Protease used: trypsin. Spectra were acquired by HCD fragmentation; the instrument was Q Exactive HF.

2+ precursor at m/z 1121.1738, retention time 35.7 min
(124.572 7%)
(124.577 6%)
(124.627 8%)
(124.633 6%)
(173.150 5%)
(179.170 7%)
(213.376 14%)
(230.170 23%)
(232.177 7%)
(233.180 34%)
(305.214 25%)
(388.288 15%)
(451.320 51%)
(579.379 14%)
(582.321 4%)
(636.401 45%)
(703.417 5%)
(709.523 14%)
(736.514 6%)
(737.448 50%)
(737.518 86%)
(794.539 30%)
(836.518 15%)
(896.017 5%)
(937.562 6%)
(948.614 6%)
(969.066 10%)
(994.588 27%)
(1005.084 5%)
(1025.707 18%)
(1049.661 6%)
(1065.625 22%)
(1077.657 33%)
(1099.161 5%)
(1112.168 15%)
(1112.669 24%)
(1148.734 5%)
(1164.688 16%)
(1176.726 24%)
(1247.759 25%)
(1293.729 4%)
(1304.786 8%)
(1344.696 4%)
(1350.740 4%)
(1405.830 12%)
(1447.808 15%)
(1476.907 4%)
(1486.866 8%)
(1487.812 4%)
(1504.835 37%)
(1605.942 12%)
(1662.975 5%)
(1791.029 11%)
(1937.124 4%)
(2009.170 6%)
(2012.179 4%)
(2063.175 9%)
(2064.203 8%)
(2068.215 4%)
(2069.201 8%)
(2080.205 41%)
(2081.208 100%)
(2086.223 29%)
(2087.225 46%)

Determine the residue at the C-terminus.
Lysine (K).

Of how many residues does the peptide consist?
Peptide length = 14 residues.

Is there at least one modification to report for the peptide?
Yes. Modification entry: a TMTpro tag on the N-terminus, a TMTpro tag on K1 and a TMTpro tag on K14.

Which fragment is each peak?
- 305.214: intact tag
- 451.320: y1
- 579.379: y2
- 636.401: y3
- 703.417: b9++
- 709.523: a1
- 737.448: y4
- 737.518: b1
- 794.539: b2
- 836.518: y5
- 896.017: b13++
- 937.562: y6
- 948.614: b4
- 994.588: y7
- 1049.661: a5
- 1065.625: y8
- 1077.657: b5
- 1112.168: prec-H2O++
- 1112.669: prec-NH3++
- 1148.734: a6
- 1164.688: y9
- 1176.726: b6
- 1247.759: b7
- 1293.729: y10
- 1304.786: b8
- 1405.830: b9
- 1447.808: y12
- 1487.812: y13-NH3
- 1504.835: y13
- 1605.942: b11
- 1662.975: b12
- 1791.029: b13

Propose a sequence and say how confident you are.
[+304.2071]-K[+304.2071]GPGEVAGTVTGQK[+304.2071]
Probability correct: 99%
Not ruled out: none in contention